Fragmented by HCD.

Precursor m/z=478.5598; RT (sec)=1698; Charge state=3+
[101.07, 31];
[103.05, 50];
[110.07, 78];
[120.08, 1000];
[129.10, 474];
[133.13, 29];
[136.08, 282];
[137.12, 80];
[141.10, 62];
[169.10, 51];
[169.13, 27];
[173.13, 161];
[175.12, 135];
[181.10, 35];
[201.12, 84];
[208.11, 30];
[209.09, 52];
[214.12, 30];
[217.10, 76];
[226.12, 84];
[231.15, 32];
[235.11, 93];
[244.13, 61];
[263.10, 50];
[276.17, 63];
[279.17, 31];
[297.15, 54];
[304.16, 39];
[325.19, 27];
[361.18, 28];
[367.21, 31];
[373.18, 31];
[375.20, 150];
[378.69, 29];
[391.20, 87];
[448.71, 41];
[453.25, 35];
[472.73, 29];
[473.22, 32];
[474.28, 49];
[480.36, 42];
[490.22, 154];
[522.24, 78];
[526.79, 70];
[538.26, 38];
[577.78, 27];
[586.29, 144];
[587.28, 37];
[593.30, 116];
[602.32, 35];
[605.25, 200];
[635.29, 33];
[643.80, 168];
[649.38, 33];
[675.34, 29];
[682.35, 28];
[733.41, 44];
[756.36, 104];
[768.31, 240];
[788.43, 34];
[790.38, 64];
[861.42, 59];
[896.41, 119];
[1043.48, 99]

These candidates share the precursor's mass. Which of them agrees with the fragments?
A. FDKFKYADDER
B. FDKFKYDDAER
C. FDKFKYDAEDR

Candidate B.

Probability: 0.99
Peak labels: {"120.08": "immonium F", "136.08": "immonium Y", "175.12": "y1", "235.11": "a2", "244.13": "internal DK", "263.10": "b2", "276.17": "internal KF", "304.16": "y2", "373.18": "b3-H2O", "375.20": "y3", "391.20": "b3", "448.71": "y7^2", "472.73": "b7^2", "490.22": "y4", "522.24": "y8^2", "538.26": "b4", "577.78": "y9-NH3^2", "586.29": "y9^2", "605.25": "y5", "635.29": "y10-NH3^2", "643.80": "y10^2", "768.31": "y6", "896.41": "y7", "1043.48": "y8"}